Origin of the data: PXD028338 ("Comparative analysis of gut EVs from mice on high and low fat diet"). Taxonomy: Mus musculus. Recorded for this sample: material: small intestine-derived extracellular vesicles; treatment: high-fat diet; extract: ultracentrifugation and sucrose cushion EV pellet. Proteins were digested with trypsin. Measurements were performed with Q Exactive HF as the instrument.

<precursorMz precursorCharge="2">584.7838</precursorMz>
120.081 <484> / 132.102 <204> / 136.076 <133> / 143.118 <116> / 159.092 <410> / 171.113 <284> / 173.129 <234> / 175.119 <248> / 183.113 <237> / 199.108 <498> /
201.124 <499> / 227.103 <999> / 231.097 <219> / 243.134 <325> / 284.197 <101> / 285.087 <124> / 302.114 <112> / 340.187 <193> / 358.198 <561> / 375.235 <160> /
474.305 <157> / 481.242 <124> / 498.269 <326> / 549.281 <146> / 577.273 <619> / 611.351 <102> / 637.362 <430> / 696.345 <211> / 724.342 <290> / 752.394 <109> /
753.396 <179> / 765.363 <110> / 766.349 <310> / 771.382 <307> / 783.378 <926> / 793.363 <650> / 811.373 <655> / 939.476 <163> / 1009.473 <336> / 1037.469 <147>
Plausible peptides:
#1 RFGSEFSPEL [80%]
#2 none of these [20%]
Marked peaks:
120.08	F immonium
132.10	y1+
243.13	y2-H2O+
340.19	y3-H2O+
358.20	y3+
549.28	a5+
577.27	b5+
696.35	a6+
724.34	b6+
783.38	a7+
793.36	b7-H2O+
811.37	b7+
1009.47	a9+
1037.47	b9+